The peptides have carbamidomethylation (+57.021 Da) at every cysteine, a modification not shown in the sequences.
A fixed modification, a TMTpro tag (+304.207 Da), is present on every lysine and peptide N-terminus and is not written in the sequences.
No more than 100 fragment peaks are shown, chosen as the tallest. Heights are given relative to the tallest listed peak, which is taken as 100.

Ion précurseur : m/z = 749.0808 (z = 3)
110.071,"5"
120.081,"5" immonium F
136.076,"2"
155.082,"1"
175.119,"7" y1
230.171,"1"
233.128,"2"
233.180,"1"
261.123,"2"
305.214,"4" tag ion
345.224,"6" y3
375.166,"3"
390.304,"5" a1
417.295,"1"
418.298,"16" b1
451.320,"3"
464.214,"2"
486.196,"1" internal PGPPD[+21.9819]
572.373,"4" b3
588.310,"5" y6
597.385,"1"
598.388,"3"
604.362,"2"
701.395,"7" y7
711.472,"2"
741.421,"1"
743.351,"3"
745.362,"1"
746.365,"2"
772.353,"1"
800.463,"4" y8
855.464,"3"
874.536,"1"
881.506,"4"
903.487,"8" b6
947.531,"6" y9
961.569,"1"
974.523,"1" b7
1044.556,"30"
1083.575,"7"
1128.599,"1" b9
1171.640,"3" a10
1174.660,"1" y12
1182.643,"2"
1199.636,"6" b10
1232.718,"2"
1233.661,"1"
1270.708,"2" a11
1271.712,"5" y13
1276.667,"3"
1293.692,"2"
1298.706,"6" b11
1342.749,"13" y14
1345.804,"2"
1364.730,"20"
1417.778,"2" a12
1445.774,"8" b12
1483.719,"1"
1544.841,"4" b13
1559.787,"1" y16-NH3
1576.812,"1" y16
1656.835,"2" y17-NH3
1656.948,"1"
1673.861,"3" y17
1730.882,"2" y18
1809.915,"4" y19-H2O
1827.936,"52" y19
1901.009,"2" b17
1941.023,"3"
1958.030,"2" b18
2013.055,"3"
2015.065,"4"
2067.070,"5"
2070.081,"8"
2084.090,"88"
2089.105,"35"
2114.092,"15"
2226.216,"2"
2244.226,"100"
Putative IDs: {"LPGPPDAPGAVFVLGGEGLR with a sodium ion in place of a proton (+21.982 Da); the site is not settled": "90%"}
Species: Rattus norvegicus
Observed mass: 2244.221 Da

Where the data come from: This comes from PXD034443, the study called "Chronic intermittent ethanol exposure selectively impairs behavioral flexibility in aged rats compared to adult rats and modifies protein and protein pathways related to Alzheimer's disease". Sample organism: Rattus norvegicus. Recorded for this sample: material: hippocampus; time: aged (70 weeks old at start); tmt mix: ethanol gavage and water gavage rats; fraction: 7. Digestion enzyme: trypsin. Recorded on Q Exactive HF.